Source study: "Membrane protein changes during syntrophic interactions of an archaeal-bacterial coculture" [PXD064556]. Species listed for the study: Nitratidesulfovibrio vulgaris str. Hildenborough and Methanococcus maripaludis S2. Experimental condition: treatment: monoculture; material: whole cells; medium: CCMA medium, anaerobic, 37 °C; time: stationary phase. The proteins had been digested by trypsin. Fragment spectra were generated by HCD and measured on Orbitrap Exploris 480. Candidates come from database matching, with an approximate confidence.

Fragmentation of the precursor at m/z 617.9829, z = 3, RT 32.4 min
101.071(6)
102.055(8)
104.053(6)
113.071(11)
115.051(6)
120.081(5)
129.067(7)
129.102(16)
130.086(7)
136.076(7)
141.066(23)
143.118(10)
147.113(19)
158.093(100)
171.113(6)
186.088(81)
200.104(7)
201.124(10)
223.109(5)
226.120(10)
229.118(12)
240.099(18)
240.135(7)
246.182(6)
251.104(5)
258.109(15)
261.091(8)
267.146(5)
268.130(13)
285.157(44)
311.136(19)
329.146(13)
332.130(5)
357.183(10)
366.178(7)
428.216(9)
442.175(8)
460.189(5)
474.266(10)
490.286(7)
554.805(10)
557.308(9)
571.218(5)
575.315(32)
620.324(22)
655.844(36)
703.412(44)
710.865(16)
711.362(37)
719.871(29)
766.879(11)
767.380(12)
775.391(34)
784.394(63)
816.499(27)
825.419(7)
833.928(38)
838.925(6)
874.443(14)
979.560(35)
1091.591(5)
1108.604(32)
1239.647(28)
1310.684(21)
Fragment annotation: 147.11 y1 | 246.18 y2 | 474.27 y4 | 575.32 y5 | 703.41 y6 | 816.50 y7 | 979.56 y8 | 490.29 y8++ | 1108.60 y9 | 554.81 y9++ | 1239.65 y10 | 620.32 y10++ | 1310.68 y11 | 655.84 y11++ | 719.87 y12++ | 784.39 y13++ | 833.93 y14++ | 186.09 b2 | 285.16 b3 | 129.10 y1-H2O | 130.09 y1-NH3 | 557.31 y5-H2O | 710.87 y12-H2O++ | 711.36 y12-NH3++ | 775.39 y13-H2O++ | 825.42 y14-NH3++ | 267.15 b3-H2O | 268.13 b3-NH3 | 158.09 a2 | 143.12 internal-AV-CO | 171.11 internal-AV | 200.10 internal-QA | 201.12 internal-VE-CO | 229.12 internal-VE | 240.10 internal-EQ-H2O | 258.11 internal-EQ | 261.09 internal-ME | 311.14 internal-EQA-H2O | 329.15 internal-EQA | 332.13 internal-AME | 428.22 internal-AVEQ | 460.19 internal-EQAM | 101.07 imm Q | 102.06 imm E | 104.05 imm M | 136.08 imm Y
What it could be:
#1 NAVEQAMEYIKTNNVK [99%]
Formula: C79H130N22O27S | Calculated monoisotopic mass: 1850.9196 Da | Precursor error: +3.9 ppm | Order not shown by the fragments: N1-A2